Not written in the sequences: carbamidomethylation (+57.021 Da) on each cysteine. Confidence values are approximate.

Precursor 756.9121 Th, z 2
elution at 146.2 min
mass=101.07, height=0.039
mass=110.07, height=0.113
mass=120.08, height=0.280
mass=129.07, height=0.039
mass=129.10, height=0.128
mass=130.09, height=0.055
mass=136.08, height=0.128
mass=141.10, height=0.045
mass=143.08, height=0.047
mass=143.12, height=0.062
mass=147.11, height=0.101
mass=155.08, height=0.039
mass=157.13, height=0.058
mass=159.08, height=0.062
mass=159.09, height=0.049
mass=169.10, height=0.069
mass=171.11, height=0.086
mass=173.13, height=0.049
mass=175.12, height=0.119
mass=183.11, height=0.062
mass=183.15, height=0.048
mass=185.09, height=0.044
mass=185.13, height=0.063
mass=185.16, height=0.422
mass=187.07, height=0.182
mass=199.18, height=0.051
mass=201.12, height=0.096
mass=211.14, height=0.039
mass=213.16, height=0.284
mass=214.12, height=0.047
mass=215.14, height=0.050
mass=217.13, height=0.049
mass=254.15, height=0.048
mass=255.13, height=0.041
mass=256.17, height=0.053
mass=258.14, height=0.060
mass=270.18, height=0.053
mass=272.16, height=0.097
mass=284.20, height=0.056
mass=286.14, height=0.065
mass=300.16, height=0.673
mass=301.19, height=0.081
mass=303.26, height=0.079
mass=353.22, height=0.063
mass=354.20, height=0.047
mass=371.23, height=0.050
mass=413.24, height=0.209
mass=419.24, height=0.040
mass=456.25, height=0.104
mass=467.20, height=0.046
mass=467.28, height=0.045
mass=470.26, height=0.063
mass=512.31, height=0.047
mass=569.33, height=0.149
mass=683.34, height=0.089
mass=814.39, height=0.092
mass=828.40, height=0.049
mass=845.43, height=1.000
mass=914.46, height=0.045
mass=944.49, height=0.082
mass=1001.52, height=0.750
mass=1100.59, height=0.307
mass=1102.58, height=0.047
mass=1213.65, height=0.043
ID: DALLVGVPAGSNPFR, 0.99
Formula: C68H109N19O20 | Theoretical neutral mass: 1511.8096 Da | Precursor mass error: +0.0 ppm | Explained intensity: 69% | Backbone bonds with an ion: 8 of 14 | Protein match: Guanine nucleotide-binding protein G(I)/G(S)/G(O) subunit gamma-10 (GNG10, P50151) | Protein positions: 46-60 | Species: Homo sapiens | Precursor neutral mass: 1511.810 Da | Order taken from the database: D1-A2, P8-N12, P13-F14
What each peak is:
101.07,int. AG-CO
120.08,imm(F)
129.07,int. AG
141.10,int. PA-CO
157.13,int. AL-CO
159.08,a2
169.10,int. PA
175.12,y1
185.13,int. AL
185.16,int. LV-CO
187.07,b2
213.16,int. LV
254.15,int. GVP
256.17,int. VGV
270.18,int. LVG
272.16,a3
300.16,b3
353.22,int. VGVP
413.24,b4
419.24,y3
512.31,b5
569.33,b6
828.40,y8-NH3
845.43,y8
944.49,y9
1001.52,y10
1100.59,y11

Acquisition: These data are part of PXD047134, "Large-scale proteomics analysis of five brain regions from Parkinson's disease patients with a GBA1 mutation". The sample analysed here came from Homo sapiens. Conditions of this sample: material: brain tissue; clinical group: control. Proteolysis: trypsin. How were the spectra acquired? On Q Exactive HF, using HCD.